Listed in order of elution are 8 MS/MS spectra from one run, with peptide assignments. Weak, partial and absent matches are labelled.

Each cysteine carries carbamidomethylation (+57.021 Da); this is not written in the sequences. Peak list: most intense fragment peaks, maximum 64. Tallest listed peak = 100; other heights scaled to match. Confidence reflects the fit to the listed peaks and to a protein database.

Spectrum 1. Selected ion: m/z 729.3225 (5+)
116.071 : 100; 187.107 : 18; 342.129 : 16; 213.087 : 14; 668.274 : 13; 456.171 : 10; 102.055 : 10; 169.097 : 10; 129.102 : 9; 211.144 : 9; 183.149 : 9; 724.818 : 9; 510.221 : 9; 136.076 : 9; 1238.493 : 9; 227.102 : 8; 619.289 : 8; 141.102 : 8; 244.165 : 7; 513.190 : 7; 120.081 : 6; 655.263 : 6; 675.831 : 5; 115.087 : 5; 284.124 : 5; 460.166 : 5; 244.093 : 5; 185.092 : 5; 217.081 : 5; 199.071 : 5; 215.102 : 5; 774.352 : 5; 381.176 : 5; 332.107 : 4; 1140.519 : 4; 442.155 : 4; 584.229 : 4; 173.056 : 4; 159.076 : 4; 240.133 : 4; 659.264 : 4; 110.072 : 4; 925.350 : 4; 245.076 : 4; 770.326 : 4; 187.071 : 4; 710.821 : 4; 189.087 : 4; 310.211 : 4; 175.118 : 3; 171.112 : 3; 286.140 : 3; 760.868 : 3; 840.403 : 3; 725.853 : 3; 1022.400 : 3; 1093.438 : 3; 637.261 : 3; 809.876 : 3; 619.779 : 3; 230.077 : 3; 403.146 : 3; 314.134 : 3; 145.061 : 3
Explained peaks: 102.06 imm E, 116.07 y1, 145.06 b2, 159.08 int(AS), 169.10 y2-H2O, 171.11 int(VA), 173.06 int(DG), 183.15 int(PL-CO), 185.09 int(PD-CO), 187.07 int(GE), 187.11 y2, 189.09 int(SE-CO), 199.07 int(SE-H2O), 211.14 int(PL), 213.09 int(PD), 215.10 int(VD), 217.08 int(SE), 227.10 int(EP), 230.08 int(GGD), 240.13 y3-H2O, 244.09 int(DGA), 245.08 int(ED), 284.12 int(DAP), 286.14 int(AVD), 310.21 int(PLV), 332.11 int(SED), 342.13 int(PDE), 381.18 int(PAPD), 403.15 int(ASED), 456.17 int(PEGGD), 510.22 int(PAPDE), 513.19 int(PEGGDG), 619.29 b13-H3PO4^2, 655.26 y8-H2O, 668.27 b13^2, 675.83 b14-H3PO4^2, 724.82 b14^2, 770.33 y9, 774.35 b15^2, 809.88 b16^2, 1093.44 y12-H2O, 1140.52 b12-H3PO4, 1238.49 b12
Match: SGSGPS(ph)LKGEEEPLVASEDGAVDAPAPDEPEGGDGAAP with an M+1 precursor - less likely / SGS(ph)GPSLKGEEEPLVASEDGAVDAPAPDEPEGGDGAAP with an M+1 precursor - less likely
Positional isomers that this scan does not fully resolve.

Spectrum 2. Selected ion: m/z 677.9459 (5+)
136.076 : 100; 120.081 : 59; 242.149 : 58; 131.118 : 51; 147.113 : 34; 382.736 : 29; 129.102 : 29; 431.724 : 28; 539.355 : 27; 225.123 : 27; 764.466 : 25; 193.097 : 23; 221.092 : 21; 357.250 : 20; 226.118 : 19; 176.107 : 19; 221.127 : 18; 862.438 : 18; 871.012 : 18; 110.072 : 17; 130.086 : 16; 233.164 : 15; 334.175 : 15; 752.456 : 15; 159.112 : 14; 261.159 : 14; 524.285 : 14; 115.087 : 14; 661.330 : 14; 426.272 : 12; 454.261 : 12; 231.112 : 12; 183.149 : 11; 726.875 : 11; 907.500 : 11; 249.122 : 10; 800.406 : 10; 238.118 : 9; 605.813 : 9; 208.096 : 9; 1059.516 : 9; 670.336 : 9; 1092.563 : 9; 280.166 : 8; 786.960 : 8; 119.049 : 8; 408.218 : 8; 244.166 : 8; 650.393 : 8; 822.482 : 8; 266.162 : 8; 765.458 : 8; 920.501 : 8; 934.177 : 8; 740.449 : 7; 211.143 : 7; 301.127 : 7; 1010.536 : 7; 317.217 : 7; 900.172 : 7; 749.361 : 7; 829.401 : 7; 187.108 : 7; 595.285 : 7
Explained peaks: 110.07 imm H, 120.08 imm F, 129.10 y1-H2O, 130.09 y1-NH3, 136.08 imm Y, 147.11 y1, 183.15 int(PL-CO), 211.14 int(PL), 221.13 int(FT-CO), 225.12 b2-NH3, 226.12 int(PQ), 231.11 int(FT-H2O), 242.15 b2, 249.12 int(FT), 266.16 int(HK), 301.13 int(YH), 357.25 y3, 382.74 y7-H3PO4^2, 426.27 y4-H3PO4, 431.72 y7^2, 539.36 y5-H3PO4, 749.36 b19^3, 752.46 y13-H3PO4^2, 764.47 y7-H3PO4, 862.44 y7
Match: IQFTSLYHKEEAPAS(ph)PLRPLYPQIS(ph)PLK with an M+2 precursor - about even / IQFTS(ph)LYHKEEAPASPLRPLYPQIS(ph)PLK with an M+2 precursor - less likely / IQFT(ph)SLYHKEEAPASPLRPLYPQIS(ph)PLK with an M+2 precursor - less likely / IQFTSLY(ph)HKEEAPASPLRPLYPQIS(ph)PLK with an M+2 precursor - less likely
Positional isomers that this scan does not fully resolve.

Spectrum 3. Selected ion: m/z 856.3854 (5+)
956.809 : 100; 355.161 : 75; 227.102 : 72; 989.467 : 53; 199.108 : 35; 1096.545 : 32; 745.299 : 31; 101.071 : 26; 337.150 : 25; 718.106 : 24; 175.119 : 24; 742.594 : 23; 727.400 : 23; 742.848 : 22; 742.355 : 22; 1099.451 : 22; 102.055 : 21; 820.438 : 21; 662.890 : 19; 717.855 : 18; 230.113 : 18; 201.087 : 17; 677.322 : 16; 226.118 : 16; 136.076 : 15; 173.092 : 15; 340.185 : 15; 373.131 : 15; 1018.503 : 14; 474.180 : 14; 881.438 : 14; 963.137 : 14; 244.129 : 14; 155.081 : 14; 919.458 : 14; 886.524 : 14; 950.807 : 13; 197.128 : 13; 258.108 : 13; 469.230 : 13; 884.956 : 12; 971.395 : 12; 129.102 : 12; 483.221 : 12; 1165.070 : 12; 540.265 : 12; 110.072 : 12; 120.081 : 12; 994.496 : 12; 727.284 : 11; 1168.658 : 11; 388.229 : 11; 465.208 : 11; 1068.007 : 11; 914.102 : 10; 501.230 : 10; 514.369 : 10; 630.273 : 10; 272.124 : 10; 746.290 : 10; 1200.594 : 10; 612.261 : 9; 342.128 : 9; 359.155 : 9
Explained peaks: 101.07 imm Q, 102.06 a1, 110.07 imm H, 173.09 a2, 175.12 y1, 201.09 b2, 244.13 a3, 272.12 b3, 340.19 int(LPE), 342.13 int(EDP), 355.16 b4-H2O, 359.16 int(TQE), 469.23 int(PELE), 474.18 int(TQED), 483.22 b5-H2O, 501.23 b5, 514.37 y4, 540.27 int(PELEA), 612.26 b6-H2O, 630.27 b6, 677.32 int(PELEAH), 727.28 b7-H2O, 727.40 y12^2, 745.30 b7, 820.44 y14^2, 884.96 y15^2, 971.40 b9, 1099.45 b10, 1168.66 y10
Match: EAATQEDPEQLPELEAHGVS(ph)ES(ph)EGEERPVAEEEILLR with an M+2 precursor - highly likely

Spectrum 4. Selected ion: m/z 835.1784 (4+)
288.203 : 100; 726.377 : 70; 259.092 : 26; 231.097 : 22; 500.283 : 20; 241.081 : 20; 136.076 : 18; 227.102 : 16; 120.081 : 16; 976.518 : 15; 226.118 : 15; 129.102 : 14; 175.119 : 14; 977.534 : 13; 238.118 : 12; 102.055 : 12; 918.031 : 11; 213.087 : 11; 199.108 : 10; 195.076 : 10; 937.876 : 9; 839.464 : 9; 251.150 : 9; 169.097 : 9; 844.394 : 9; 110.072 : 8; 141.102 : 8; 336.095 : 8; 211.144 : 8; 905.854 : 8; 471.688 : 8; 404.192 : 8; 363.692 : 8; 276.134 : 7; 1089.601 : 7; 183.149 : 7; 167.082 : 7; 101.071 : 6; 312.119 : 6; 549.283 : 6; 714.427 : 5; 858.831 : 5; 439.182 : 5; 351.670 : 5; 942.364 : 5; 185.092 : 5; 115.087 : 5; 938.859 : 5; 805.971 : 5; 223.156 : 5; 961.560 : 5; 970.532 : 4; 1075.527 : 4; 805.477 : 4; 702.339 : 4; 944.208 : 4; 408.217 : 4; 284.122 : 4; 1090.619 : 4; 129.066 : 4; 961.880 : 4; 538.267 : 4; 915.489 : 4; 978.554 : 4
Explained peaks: 101.07 imm Q, 102.06 a1, 110.07 imm H, 136.08 imm Y, 141.10 int(AP-CO), 169.10 int(AP), 175.12 y1, 183.15 int(PL-CO), 185.09 int(PD-CO), 199.11 int(PE-CO), 211.14 int(PL), 213.09 int(PD), 223.16 int(IH-CO), 226.12 int(PQ), 227.10 int(PE), 231.10 a2, 241.08 b2-H2O, 251.15 int(IH), 259.09 b2, 288.20 y2, 312.12 b3-H2O, 336.10 int(PAS(ph)), 363.69 y6^2, 439.18 int(PEPD), 500.28 y4, 714.43 y12^2, 726.38 y6, 805.48 y14-H3PO4^2, 805.97 y14-H3PO4^2 M+1, 839.46 y7, 918.03 y16-H3PO4^2, 976.52 y8, 1089.60 y9
Match: EEAPAS(ph)PLRPLYPQIS(ph)PLKIHIPEPDLR with an M+1 precursor - more likely than not / EEAPASPLRPLY(ph)PQIS(ph)PLKIHIPEPDLR with an M+1 precursor - less likely
Positional isomers that this scan does not fully resolve.

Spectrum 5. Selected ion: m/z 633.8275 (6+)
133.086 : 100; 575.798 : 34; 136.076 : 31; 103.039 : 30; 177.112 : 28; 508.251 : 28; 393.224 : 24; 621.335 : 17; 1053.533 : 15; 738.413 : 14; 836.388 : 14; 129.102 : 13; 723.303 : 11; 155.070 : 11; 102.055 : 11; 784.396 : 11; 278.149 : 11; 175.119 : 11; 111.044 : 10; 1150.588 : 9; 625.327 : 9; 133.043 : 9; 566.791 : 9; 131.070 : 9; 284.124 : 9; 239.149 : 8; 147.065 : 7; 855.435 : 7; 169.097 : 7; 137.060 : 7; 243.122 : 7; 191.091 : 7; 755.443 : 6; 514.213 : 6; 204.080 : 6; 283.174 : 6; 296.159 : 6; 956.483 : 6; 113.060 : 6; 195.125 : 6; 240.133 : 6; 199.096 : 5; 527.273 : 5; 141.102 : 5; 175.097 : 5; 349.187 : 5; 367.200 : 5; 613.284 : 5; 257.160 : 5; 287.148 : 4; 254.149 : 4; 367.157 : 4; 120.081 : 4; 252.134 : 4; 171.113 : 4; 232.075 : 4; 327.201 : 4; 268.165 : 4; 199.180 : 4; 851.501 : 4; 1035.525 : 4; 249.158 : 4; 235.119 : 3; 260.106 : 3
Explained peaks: 102.06 imm E, 120.08 b2-H2O^2, 133.04 imm C(cam), 136.08 imm Y, 141.10 int(PA-CO), 169.10 int(PA), 171.11 int(LG), 175.12 y1, 204.08 int(CA-CO), 232.08 int(CA), 239.15 b2-H2O, 240.13 b2-NH3, 257.16 b2, 260.11 int(VC), 268.17 int(VPA), 278.15 int(PPT-H2O), 284.12 int(PAD), 296.16 int(PPT), 393.22 y3, 508.25 y4, 514.21 int(PADTE), 527.27 y9^2, 566.79 y10-H2O^2, 575.80 y10^2, 613.28 int(PADTEV), 621.34 y5, 625.33 b6-H3PO4, 723.30 b6, 738.41 b7-H3PO4, 784.40 y6, 836.39 b7, 851.50 b8-H3PO4, 855.44 y7, 956.48 y8, 1035.53 y9-H2O, 1053.53 y9, 1150.59 y10
Match: KQS(ph)LGELIGTLNAAKVPADTEVVCAPPTAYIDFAR with an M+2 precursor - highly likely

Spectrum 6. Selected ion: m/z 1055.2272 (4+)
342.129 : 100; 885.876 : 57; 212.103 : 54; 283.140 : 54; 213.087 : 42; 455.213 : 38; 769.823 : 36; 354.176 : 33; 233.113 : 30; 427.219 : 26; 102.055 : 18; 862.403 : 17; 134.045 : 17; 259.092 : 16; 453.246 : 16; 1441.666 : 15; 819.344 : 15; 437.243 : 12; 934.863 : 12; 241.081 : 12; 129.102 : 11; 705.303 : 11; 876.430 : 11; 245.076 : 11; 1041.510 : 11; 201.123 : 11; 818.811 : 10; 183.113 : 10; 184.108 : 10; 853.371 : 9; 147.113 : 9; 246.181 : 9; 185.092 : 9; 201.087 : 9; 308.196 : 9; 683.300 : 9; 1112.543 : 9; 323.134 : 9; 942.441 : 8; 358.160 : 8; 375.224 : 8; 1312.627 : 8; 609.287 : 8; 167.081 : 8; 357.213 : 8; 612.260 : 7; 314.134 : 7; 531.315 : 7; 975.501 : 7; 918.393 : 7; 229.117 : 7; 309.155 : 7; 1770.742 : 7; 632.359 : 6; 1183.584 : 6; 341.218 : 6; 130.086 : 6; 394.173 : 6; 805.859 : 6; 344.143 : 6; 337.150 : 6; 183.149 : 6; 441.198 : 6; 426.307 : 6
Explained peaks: 102.06 imm E, 134.05 y1, 233.11 y2, 283.14 int(PNA), 308.20 int(IPP), 341.22 b4, 342.13 int(PDE), 344.14 y3-H2O, 354.18 int(PNAA), 358.16 int(IDE), 441.20 int(VPDE), 453.25 int(PNAAV), 455.21 int(PDEI), 609.29 int(PPLEGD), 885.88 y16-H3PO4^2, 918.39 y8-H3PO4, 934.86 y16^2, 942.44 b9, 1041.51 b10, 1112.54 b11, 1183.58 b12, 1312.63 b13, 1441.67 b14, 1770.74 y16-H3PO4
Match: LGLGIDEDEVAAEEPNAAVPDEIPPLEGDEDAS(ph)RMEEVD with an M+2 precursor - highly likely

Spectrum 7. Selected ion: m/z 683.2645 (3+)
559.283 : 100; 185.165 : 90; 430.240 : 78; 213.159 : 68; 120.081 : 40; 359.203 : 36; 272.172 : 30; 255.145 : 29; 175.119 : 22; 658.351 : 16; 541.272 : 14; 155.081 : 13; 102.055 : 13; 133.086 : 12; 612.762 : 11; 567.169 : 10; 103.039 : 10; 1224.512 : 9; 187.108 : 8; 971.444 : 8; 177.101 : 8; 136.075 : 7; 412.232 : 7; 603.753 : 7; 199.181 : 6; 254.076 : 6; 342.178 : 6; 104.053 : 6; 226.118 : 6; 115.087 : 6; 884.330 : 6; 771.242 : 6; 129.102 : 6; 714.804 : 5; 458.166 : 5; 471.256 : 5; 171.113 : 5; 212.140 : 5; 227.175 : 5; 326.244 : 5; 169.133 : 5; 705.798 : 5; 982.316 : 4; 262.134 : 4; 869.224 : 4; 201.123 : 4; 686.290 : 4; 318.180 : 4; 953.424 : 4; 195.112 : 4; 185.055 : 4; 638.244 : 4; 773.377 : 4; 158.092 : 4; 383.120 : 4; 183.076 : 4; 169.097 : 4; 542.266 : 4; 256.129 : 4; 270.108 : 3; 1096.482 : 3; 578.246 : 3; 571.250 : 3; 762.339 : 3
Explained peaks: 102.06 imm E, 120.08 imm F, 158.09 y1-NH3, 171.11 int(LG), 175.12 y1, 185.17 a2, 199.18 int(LL-CO), 213.16 b2, 227.18 int(LL), 255.15 y2-NH3, 256.13 int(ASP), 272.17 y2, 318.18 int(LGF), 326.24 b3, 342.18 y3-NH3, 359.20 y3, 412.23 y4-H2O, 430.24 y4, 541.27 y5-H2O, 559.28 y5, 658.35 y6, 773.38 y7, 971.44 y9-H3PO4
Match: VLLGFS(ph)S(ph)DES(ph)DVEASPR - highly likely

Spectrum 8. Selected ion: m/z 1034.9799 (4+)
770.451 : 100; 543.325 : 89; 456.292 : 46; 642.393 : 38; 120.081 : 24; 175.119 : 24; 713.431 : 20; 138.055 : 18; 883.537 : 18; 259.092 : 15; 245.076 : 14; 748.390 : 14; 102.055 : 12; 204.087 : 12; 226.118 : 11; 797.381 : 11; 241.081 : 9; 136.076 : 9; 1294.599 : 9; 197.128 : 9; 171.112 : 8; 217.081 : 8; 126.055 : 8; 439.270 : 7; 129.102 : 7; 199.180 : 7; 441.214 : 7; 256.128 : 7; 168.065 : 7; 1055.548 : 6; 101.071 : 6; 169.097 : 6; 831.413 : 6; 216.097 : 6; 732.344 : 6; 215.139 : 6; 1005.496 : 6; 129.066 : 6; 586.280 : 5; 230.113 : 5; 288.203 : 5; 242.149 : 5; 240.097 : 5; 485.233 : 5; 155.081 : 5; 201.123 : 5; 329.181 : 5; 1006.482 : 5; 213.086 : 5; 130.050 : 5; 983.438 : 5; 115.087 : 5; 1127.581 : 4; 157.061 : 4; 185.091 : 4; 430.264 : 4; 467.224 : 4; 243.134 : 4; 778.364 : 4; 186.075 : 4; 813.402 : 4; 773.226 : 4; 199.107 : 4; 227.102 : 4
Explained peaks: 101.07 a2, 102.06 imm E, 120.08 imm F, 129.07 b2, 169.10 int(AP), 171.11 int(LG), 175.12 y1, 185.09 int(SP), 197.13 int(LT-H2O), 201.12 int(SL), 215.14 int(LT), 216.10 b3, 217.08 int(TD), 230.11 int(TQ), 242.15 int(LGA), 243.13 int(EL), 245.08 int(DE), 256.13 int(SPA), 288.20 y2, 329.18 int(TQV), 439.27 y4-NH3, 456.29 y4, 485.23 b6-H2O, 543.33 y5, 586.28 b7-H2O, 642.39 y6, 713.43 y7, 770.45 y8, 813.40 b9-H2O, 831.41 b9, 883.54 y9
Match: AGSSSLTQVTDLAPS(ph)LHDLDNIFDNSDDDELGAVSPALR with an M+1 precursor - less likely / AGSSSLTQVTDLAPSLHDLDNIFDNS(ph)DDDELGAVSPALR with an M+1 precursor - less likely / AGSSSLTQVT(ph)DLAPSLHDLDNIFDNSDDDELGAVSPALR with an M+1 precursor - less likely / AGSSS(ph)LTQVTDLAPSLHDLDNIFDNSDDDELGAVSPALR with an M+1 precursor - less likely
Positional isomers that this scan does not fully resolve.

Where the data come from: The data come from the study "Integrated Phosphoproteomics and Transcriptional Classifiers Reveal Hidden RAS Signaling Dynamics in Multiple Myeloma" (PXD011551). The sample derives from Homo sapiens. Sample details: health: multiple myeloma; strain: AMO-1; extract: phosphopeptide enrichment (Fe3+-IMAC). Protein cleavage by trypsin. These are HCD spectra acquired on Q Exactive Plus.